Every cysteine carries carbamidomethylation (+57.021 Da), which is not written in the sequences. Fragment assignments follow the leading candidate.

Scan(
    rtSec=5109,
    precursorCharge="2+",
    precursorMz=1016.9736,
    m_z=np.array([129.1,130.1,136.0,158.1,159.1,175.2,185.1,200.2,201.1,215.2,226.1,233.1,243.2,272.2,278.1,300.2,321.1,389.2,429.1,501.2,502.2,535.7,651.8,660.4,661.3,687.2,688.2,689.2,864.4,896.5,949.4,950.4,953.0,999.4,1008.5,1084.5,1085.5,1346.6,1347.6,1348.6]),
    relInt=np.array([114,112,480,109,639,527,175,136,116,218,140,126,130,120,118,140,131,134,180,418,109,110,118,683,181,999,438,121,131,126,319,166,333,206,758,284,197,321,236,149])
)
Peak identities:
175.2: y1 +R
501.2: y3 +YY
687.2: y5 +GE
949.4: y7 +FD
660.4: y10 2+ +RVD
953.0: y15 2+
243.2: b2 +EL
429.1: b3 +W
1084.5: b9
1346.6: b11 +FD
158.1: y1-NH3
321.1: y2-NH3
226.1: b2-NH3
215.2: a2
136.0: Y immonium
159.1: W immonium
502.2: y3 13C
688.2: y5 13C
950.4: y7 13C
1085.5: b9 13C
1347.6: b11 13C
Rank 1: ELWLGDRVDFDGEYYR
Confidence in the match: 99%
Modified residues: none; Monoisotopic mass: 2031.9327 Da; Cleavages seen: 8 of 15; Protein's organism: Mycolicibacterium smegmatis; Neutral mass: 2031.933 Da

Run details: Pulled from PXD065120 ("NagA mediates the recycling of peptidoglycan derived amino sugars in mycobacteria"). The biological material was derived from Mycolicibacterium smegmatis. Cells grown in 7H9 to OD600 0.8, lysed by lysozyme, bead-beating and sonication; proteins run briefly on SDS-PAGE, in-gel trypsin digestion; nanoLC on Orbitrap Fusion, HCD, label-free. Sample conditions: material: whole cells; medium: Middlebrook 7H9; time: mid-exponential phase (OD600 0.8); genotype: nagA deletion mutant. Proteolysis was carried out with trypsin. The mass spectrometer used for acquisition was Orbitrap Fusion. Fragment m/z values are accurate only to about 0.5.